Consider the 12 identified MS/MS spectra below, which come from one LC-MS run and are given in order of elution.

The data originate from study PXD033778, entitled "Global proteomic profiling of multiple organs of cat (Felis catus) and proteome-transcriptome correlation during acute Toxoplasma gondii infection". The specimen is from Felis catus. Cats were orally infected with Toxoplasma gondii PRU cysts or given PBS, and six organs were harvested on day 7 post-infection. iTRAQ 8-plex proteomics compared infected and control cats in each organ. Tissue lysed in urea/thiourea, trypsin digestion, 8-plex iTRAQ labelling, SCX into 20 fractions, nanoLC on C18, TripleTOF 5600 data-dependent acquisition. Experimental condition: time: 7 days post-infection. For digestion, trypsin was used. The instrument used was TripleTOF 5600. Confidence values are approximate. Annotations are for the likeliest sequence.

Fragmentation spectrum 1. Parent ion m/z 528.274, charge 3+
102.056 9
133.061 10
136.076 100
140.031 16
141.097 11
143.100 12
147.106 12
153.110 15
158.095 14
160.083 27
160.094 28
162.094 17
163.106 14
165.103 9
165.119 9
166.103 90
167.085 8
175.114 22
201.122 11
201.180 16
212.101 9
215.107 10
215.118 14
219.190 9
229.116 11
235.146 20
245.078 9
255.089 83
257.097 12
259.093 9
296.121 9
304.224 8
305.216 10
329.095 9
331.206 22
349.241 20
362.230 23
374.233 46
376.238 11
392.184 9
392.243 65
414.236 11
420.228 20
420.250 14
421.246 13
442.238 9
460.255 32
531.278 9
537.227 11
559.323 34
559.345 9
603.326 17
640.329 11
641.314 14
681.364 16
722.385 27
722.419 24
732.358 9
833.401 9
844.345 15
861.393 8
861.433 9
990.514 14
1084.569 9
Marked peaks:
Imm-E 102.06
Imm-Y 136.08
y1-NH3 158.10
y2-NH3 215.12
whole tag 305.22
y3 331.21
internal EYV 392.18
b1 392.24
y4-H2O 442.24
y4 460.26
y5 559.32
y6 722.39
y7-H2O 833.40
b5 861.43
First choice: [iTRAQ8plex]-SPNEEYVEVGR
P(correct): 99%
Elemental formula: C61[13C]7H107N18[15N]O24
Matched intensity: 30%
Cleavages seen: 5 of 10
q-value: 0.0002
From protein: Cyclic nucleotide-binding domain-containing protein (PRKAR1B, A0ABI7W909)
Precursor neutral mass: 1581.800 Da

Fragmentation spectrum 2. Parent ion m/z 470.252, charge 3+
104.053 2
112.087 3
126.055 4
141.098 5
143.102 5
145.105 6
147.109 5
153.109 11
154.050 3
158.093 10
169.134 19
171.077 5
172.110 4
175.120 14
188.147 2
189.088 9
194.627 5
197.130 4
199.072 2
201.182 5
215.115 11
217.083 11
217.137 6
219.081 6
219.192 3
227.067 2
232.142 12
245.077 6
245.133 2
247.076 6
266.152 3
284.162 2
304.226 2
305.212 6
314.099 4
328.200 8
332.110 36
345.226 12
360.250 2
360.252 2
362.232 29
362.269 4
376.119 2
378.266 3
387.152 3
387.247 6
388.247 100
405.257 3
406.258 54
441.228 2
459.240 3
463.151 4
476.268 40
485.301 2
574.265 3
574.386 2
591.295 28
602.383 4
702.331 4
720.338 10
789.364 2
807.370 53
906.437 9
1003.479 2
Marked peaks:
Imm-M 104.05
Imm-R-NH3 112.09
y1-NH3 158.09
internal PV-CO 169.13
y1 175.12
internal SE-CO 189.09
internal PV 197.13
internal SE-H2O 199.07
y2-NH3 215.12
internal SE 217.08
internal ML-CO 217.14
internal DM-CO 219.08
internal ED-H2O 227.07
y2 232.14
internal ED 245.08
internal ML 245.13
internal DM 247.08
internal PVS-H2O 266.15
internal PVS 284.16
whole tag 305.21
internal SED-H2O 314.10
y3-NH3 328.20
internal SED 332.11
y3 345.23
internal EDM 376.12
a1 378.27
b1 406.26
y4-NH3 459.24
internal SEDM 463.15
y4 476.27
b2-H2O 485.30
y5-NH3 574.27
a3 574.39
y5 591.30
b3 602.38
y6-H2O 702.33
y6 720.34
y7-H2O 789.36
y7 807.37
y8 906.44
First choice: [iTRAQ8plex]-TPVSEDMLGR
P(correct): 99%
Elemental formula: C52[13C]7H101N16[15N]O20S
Matched intensity: 66%
Cleavages seen: 9 of 9
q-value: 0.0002
Precursor neutral mass: 1407.734 Da

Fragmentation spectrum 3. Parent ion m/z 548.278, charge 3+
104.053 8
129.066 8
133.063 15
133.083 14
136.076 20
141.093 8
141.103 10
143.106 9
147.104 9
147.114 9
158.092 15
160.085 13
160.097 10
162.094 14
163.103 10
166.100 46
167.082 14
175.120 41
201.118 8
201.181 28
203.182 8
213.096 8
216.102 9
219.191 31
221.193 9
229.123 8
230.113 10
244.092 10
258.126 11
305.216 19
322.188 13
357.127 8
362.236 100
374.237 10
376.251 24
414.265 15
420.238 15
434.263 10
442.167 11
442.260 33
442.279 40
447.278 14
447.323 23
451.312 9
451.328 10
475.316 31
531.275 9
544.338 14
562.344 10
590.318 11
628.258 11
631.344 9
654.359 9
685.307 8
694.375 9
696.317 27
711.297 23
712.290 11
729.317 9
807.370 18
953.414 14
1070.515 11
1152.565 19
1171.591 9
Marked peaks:
Imm-M 104.05
y1-NH3 158.09
y1 175.12
whole tag 305.22
y2 322.19
b1 362.24
a2 447.32
b2 475.32
b3-H2O 544.34
b3 562.34
y5 696.32
y7 953.41
First choice: [iTRAQ8plex]-GISQEQMNEFR
P(correct): 99%
Elemental formula: C62[13C]7H111N20[15N]O23S
Matched intensity: 30%
Cleavages seen: 7 of 10
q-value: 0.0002
From protein: Actinin alpha 1 (ACTN1, A0ABI8ADT8)
Precursor neutral mass: 1641.812 Da

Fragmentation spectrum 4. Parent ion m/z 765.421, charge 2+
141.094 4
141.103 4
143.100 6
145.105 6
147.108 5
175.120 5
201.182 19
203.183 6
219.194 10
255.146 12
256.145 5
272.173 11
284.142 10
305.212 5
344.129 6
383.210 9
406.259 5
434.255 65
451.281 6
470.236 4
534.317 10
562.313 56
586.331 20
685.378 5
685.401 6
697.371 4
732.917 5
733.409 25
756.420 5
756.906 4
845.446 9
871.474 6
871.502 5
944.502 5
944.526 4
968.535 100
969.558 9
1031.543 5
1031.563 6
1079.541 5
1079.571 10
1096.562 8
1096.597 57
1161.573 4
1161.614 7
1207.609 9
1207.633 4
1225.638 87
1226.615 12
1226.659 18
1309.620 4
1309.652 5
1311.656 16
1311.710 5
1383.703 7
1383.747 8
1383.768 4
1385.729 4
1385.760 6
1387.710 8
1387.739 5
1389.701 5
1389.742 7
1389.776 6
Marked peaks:
y1 175.12
y2-NH3 255.15
internal PW-CO 256.15
y2 272.17
internal PW 284.14
whole tag 305.21
y3-NH3 383.21
a1 406.26
b1 434.26
a2 534.32
b2 562.31
y5 586.33
y6 685.40
internal PWVSVQ 697.37
precursor-H2O++ 756.42
precursor-NH3++ 756.91
b4 845.45
y7 871.47
b5 944.53
y8 968.54
b6 1031.54
y9-NH3 1079.57
y9 1096.60
First choice: [iTRAQ8plex]-EQPWVSVQPR
P(correct): 99%
Elemental formula: C62[13C]7H108N19[15N]O19
Matched intensity: 53%
Cleavages seen: 8 of 9
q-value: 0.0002
From protein: AAA+ ATPase domain-containing protein (DYNC1H1, A0ABI7XU61)
Precursor neutral mass: 1528.827 Da

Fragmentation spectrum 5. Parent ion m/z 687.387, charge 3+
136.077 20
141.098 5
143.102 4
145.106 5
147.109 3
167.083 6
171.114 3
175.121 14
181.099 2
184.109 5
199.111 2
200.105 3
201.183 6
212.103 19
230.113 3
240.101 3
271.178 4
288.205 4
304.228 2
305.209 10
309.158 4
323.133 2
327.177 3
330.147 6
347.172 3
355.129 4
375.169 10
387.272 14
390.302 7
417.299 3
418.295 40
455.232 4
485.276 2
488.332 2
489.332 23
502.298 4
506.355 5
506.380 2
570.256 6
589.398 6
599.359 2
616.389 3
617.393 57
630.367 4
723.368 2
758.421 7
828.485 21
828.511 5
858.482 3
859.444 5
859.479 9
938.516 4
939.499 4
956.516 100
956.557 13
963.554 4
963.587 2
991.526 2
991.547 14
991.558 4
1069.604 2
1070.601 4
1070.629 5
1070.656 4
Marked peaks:
Imm-Y 136.08
y1 175.12
internal PN-CO 184.11
internal AQ 200.11
internal PN 212.10
internal TQ 230.11
y2-NH3 271.18
y2 288.21
internal PNY 375.17
y3 387.27
a1 390.30
b1 418.30
y4-NH3 485.28
b2 489.33
y4 502.30
internal PTQQD 570.26
a3 589.40
b3 617.39
y5 630.37
y6 758.42
b5 828.49
y7 859.48
y8-H2O 938.52
y8-NH3 939.50
y8 956.52
a6 963.55
b6 991.55
y9 1069.60
First choice: [iTRAQ8plex]-IAQPNYIPTQQDVLR
P(correct): 99%
Elemental formula: C85[13C]7H150N25[15N]O27
Matched intensity: 74%
Cleavages seen: 13 of 14
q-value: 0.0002
From protein: Guanine nucleotide-binding protein G(i) subunit alpha-1 (GNAI1, A0ABI7YKS6)
Precursor neutral mass: 2059.139 Da

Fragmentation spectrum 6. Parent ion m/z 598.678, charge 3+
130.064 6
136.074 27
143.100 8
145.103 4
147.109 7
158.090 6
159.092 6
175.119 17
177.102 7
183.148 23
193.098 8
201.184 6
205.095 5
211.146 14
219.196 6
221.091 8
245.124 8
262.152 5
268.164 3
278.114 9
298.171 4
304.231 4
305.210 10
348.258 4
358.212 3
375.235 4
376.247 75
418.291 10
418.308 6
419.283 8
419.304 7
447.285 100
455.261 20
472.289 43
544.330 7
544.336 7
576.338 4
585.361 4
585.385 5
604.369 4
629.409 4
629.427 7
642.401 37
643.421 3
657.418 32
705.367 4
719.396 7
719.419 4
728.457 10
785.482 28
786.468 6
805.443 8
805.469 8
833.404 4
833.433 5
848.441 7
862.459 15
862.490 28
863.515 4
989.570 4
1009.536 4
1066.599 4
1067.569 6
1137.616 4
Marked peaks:
Imm-Y 136.07
y1-NH3 158.09
y1 175.12
internal GF-CO 177.10
internal PL-CO 183.15
internal GY-CO 193.10
internal GF 205.10
internal PL 211.15
internal GY 221.09
y2-NH3 245.12
y2 262.15
internal GLP 268.16
internal GYG 278.11
whole tag 305.21
a1 348.26
y3-NH3 358.21
y3 375.24
b1 376.25
b2 447.29
y4-NH3 455.26
y4 472.29
b3 544.34
y5 585.36
a4 629.43
y6 642.40
b4 657.42
b5 728.46
b6 785.48
y7 805.47
y8 862.49
b8 989.57
y9 1009.54
y11 1137.62
First choice: [iTRAQ8plex]-AAPLAGFGYGLPISR
P(correct): 99%
Elemental formula: C77[13C]7H132N21[15N]O21
Matched intensity: 76%
Cleavages seen: 14 of 14
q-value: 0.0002
From protein: Protein-serine/threonine kinase (PDK3, A0ABI7YB08)
Precursor neutral mass: 1793.012 Da

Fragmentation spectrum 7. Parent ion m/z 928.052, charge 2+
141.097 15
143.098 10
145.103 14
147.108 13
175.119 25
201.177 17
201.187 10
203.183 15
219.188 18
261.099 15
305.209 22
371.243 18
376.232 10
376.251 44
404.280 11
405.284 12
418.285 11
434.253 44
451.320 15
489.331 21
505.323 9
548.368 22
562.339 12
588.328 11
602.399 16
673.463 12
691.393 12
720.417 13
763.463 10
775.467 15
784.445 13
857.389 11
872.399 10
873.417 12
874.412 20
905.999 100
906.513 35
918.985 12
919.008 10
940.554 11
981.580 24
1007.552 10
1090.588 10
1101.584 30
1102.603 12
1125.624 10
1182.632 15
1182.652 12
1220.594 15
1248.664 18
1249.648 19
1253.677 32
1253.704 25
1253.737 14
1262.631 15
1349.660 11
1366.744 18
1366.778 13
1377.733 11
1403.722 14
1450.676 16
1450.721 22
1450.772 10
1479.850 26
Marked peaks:
y1 175.12
b1 376.25
b2 489.33
b4 673.46
y8 940.55
y11 1125.62
y12 1182.65
y13 1253.68
y14 1366.78
y15 1479.85
First choice: [iTRAQ8plex]-ALIAGGGAPEIELALR
P(correct): 90%
Elemental formula: C76[13C]7H143N22[15N]O24
Matched intensity: 18%
Cleavages seen: 7 of 15
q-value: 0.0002
From protein: T-complex protein 1 subunit delta (CCT4, A0ABI7VRY6)
Precursor neutral mass: 1854.089 Da

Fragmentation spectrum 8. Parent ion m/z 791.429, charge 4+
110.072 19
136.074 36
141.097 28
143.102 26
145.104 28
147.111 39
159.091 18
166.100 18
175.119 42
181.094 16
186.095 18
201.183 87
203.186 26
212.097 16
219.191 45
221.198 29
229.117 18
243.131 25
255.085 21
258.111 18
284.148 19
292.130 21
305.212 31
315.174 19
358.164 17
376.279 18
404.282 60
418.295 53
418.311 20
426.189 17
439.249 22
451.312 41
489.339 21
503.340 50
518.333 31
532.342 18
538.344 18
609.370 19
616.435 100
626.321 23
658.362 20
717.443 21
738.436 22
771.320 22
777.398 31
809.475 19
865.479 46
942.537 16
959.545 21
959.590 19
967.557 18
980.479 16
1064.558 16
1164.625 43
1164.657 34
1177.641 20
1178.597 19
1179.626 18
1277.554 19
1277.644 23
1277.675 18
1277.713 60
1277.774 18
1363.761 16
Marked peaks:
Imm-Y 136.07
whole tag 305.21
b1 404.28
y1 451.31
b2 503.34
y2 538.34
b3 616.44
y4 738.44
y5 809.48
b6-H2O 942.54
First choice: [iTRAQ8plex]-VVLPC[Carbamidomethyl]SVQEYQVGQLYSVAEASK[iTRAQ8plex]
P(correct): 90%
Elemental formula: C127[13C]14H228N34[15N]2O43S
Matched intensity: 22%
Cleavages seen: 7 of 22
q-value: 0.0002
From protein: Phosphatidylinositol transfer protein beta isoform (PITPNB, A0ABI8AA71)
Precursor neutral mass: 3161.687 Da

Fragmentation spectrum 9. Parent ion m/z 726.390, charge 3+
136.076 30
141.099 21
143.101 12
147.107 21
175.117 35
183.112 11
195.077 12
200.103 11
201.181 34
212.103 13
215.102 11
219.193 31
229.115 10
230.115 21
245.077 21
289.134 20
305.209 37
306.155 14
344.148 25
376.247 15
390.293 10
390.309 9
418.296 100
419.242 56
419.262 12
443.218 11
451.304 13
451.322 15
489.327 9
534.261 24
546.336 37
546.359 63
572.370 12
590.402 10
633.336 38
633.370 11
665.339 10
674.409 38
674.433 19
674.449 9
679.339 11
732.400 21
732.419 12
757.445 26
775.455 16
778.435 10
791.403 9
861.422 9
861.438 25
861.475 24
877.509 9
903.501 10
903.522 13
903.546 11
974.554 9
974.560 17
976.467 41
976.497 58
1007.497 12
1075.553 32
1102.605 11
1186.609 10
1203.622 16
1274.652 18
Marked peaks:
y1 175.12
internal QA 200.10
internal VD 215.10
internal EV 229.12
internal DE 245.08
y2-NH3 289.13
whole tag 305.21
y2 306.16
a1 390.31
b1 418.30
y3 419.24
y4 534.26
b2 546.36
y5 633.34
b3 674.41
y6 732.40
b4-H2O 757.45
b4 775.46
y7 861.44
b5 903.52
b6 974.55
y8 976.47
y9 1075.55
b7 1102.61
y10 1203.62
y11 1274.65
First choice: [iTRAQ8plex]-LQQTQAQVDEVVDIMR
P(correct): 99%
Elemental formula: C85[13C]7H157N26[15N]O31S
Matched intensity: 53%
Cleavages seen: 15 of 15
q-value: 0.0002
From protein: V-SNARE coiled-coil homology domain-containing protein (VAMP2, A0ABI8AIW0)
Precursor neutral mass: 2176.148 Da

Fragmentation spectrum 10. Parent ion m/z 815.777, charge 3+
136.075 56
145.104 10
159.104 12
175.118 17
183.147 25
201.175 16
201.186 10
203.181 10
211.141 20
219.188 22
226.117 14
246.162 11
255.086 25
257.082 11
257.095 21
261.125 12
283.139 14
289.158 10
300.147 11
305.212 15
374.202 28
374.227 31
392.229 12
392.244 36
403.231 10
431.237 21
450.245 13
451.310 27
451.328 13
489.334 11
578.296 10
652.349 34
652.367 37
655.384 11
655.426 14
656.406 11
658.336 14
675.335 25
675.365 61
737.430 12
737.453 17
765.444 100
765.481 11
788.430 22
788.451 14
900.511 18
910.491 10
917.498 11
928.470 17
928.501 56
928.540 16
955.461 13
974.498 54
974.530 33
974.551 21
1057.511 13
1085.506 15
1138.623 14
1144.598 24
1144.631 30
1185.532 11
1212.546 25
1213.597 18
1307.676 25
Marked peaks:
Imm-Y 136.08
y1 175.12
internal PQ 226.12
internal PY 261.13
internal PQG 283.14
whole tag 305.21
b1 392.24
y4 450.25
y5 578.30
b3 652.37
y6-NH3 658.34
y6 675.37
a4 737.45
b4 765.44
y7 788.45
a5 900.51
b5-H2O 910.49
y8 917.50
b5 928.50
y9 974.50
b7 1138.62
y11 1144.60
y12 1307.68
First choice: [iTRAQ8plex]-SPYLYPLYGLGELPQGFAR
P(correct): 99%
Elemental formula: C110[13C]7H173N26[15N]O30
Matched intensity: 47%
Cleavages seen: 13 of 18
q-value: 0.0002
From protein: Rab GDP dissociation inhibitor (GDI2, A0ABI7Y7N5)
Precursor neutral mass: 2444.309 Da

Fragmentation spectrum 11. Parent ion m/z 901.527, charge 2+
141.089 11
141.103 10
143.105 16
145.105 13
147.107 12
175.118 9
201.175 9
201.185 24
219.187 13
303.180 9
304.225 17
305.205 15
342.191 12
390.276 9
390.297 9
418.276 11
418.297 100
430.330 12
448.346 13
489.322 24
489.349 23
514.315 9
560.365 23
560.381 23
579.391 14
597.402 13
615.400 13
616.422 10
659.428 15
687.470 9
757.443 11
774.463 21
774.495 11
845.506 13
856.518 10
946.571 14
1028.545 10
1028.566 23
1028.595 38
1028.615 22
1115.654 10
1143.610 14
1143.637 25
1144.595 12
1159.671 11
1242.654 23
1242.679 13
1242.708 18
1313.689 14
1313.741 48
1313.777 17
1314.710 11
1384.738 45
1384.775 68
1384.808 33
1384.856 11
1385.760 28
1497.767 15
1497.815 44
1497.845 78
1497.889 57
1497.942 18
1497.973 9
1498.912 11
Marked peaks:
y1 175.12
y3 303.18
a1 390.30
b1 418.30
b3 560.37
b4 659.43
y7 757.44
b5 774.46
b6 845.51
y10 1028.60
y11 1143.61
b9 1159.67
y12 1242.68
y13 1313.74
y14 1384.74
First choice: [iTRAQ8plex]-LAAVDATVNQVLAGR
P(correct): 99%
Elemental formula: C71[13C]7H136N23[15N]O24
Matched intensity: 29%
Cleavages seen: 10 of 14
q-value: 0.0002
From protein: Protein disulfide-isomerase A6 (PDIA6, A0ABI7X3W3)
Precursor neutral mass: 1801.039 Da

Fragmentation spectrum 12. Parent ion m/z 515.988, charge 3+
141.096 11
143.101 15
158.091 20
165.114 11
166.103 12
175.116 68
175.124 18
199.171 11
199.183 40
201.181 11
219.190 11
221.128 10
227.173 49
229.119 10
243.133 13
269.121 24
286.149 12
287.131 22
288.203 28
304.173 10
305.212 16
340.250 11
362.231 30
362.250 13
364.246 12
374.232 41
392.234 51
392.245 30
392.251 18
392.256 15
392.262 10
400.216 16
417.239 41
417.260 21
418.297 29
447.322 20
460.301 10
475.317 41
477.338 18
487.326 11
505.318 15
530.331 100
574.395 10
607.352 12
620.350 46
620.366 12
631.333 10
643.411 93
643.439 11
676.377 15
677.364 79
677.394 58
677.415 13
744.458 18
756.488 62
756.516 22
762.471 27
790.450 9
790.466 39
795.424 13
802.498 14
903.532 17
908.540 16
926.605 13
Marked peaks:
y1-NH3 158.09
y1 175.12
internal IL 227.17
internal IE 243.13
y2-H2O 286.15
y2-NH3 287.13
whole tag 305.21
a1 364.25
b1 392.25
y3-NH3 400.22
y3 417.24
a2 477.34
b2-H2O 487.33
b2 505.32
y4 530.33
b3 620.35
y5 643.41
b4 677.36
y6 756.49
b5 790.47
b6 903.53
y8 926.61
First choice: [iTRAQ8plex]-SIDGILLLIER
P(correct): 99%
Elemental formula: C63[13C]7H124N17[15N]O20
Matched intensity: 50%
Cleavages seen: 9 of 10
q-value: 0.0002
From protein: Cullin family profile domain-containing protein (CUL4A, A0ABI8A9Y5)
Precursor neutral mass: 1544.942 Da